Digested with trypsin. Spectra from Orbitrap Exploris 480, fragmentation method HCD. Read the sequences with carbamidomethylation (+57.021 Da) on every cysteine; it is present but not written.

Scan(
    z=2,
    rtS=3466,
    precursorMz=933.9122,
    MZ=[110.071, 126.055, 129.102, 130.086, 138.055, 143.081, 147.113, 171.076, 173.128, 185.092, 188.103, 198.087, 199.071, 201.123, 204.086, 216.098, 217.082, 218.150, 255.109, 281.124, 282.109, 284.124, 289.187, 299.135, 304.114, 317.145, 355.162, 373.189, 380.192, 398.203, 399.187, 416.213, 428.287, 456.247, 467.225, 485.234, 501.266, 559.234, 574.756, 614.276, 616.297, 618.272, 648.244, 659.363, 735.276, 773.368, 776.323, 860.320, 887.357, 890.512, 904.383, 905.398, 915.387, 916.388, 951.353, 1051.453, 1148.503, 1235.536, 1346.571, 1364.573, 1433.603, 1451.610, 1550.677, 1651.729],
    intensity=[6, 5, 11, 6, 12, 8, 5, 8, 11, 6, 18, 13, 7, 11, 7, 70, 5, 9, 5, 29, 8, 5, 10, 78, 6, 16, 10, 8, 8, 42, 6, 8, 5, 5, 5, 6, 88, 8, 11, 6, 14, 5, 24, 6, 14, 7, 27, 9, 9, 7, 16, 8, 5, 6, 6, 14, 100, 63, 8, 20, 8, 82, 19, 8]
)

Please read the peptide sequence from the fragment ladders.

Precursor neutral mass is 1865.810 Da (m/z 933.9122, charge state 2+).

Stepping through the y ions from the C-terminus, beginning from water plus a proton (19.018):
y1 147.113: +128.095 = K
y2 218.150: +71.037 = A
y3 289.187: +71.037 = A
y5 501.266: +212.079 = a gap that fits D + P (order open)
y6 616.297: +115.031 = D
y7 776.323: +160.026 = C(+57.02)
y8 904.383: +128.060 = Q
y9 1051.453: +147.070 = F
y10 1148.503: +97.050 = P
y11 1235.536: +87.033 = S
y12 1364.573: +129.037 = E
y13 1451.610: +87.037 = S
y14 1550.677: +99.067 = V
y15 1651.729: +101.052 = T
From: last y ion; to: whole peptide (MH+); difference: 215.09 = a gap that fits N + T, or Q + S (order open)

In the b series, reading runs from the N-terminus and begins at a proton (1.007):
b2 216.098: +215.091 = a gap that fits N + T, or Q + S (order open)
b3 317.145: +101.047 = T
b4 416.213: +99.068 = V

Sequence with mass gaps: <215.091>TVSESPFQCD<212.079>AAK.

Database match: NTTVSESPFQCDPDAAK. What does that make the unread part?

Gap 215.091 -> NT (215.091)
Gap 212.079 -> PD (212.080)
Its calculated mass is 1865.810 Da, and the precursor gives 1865.810.

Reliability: 0.99
Assigned peaks:
y1 147.113
y2 218.150
y3 289.187
y5 501.266
y6 616.297
y7 776.323
y8 904.383
y9 1051.453
y10 1148.503
y10²⁺ 574.756
y11 1235.536
y11²⁺ 618.272
y12 1364.573
y13 1451.610
y14 1550.677
y15 1651.729
b2 216.098
b3 317.145
b4 416.213
y1-H2O 129.102
y1-NH3 130.086
y2-NH3 201.123
y8-NH3 887.357
y12-H2O 1346.571
y13-H2O 1433.603
b2-H2O 198.087
b2-NH3 199.071
b3-H2O 299.135
b4-H2O 398.203
b4-NH3 399.187
b5-H2O 485.234
b6-H2O 614.276
a2 188.103
internal-AA 143.081
internal-SP 185.092
internal-SE 217.082
internal-PDA 284.124
internal-SES 304.114
internal-PDAA 355.162
internal-PFQ 373.189
internal-PFQCD 648.244